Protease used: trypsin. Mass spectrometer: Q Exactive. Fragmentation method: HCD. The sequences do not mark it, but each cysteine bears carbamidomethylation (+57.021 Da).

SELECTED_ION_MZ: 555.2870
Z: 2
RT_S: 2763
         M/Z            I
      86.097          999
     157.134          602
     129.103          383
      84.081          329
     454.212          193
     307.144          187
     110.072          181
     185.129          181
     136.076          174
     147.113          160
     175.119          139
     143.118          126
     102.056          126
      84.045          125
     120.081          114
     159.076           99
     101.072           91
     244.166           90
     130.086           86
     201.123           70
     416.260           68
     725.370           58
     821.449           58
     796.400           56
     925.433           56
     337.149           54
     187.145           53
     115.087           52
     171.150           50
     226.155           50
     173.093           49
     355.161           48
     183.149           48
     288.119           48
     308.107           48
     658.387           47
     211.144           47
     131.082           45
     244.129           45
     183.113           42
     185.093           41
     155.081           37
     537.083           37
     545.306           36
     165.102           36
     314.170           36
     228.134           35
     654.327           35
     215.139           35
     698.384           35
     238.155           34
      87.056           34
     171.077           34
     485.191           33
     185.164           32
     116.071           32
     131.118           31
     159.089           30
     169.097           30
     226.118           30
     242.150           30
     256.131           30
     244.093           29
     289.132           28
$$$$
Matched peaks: 147.113 = y1 +K | 307.144 = y2 +C | 454.212 = y3 +F | 654.327 = y5 +TV | 725.370 = y6 +A | 796.400 = y7 +A | 925.433 = y8 +E | 185.129 = b2 +AI | 314.170 = b3 +E | 129.103 = y1-H2O | 130.086 = y1-NH3 | 289.132 = y2-H2O | 157.134 = a2 | 155.081 = int(AT-H2O) | 173.093 = int(AT) | 183.113 = int(TV-H2O) | 201.123 = int(TV) | 226.118 = int(AAT-H2O) | 244.129 = int(AAT) | 308.107 = int(FC) | 84.045 = imm E-H2O | 84.081 = imm K-NH3 | 86.097 = imm L/I | 102.056 = imm E | 120.081 = imm F
First choice: AIEAATVFCK
Match probability: 99%
Elemental formula: C49H80N12O15S; Theoretical neutral mass: 1108.5587 Da; Error: +0.7 ppm; Intensity explained: 65%; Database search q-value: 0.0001; Neutral mass: 1108.559 Da; Residues the ladder does not order: A1-I2, T6-V7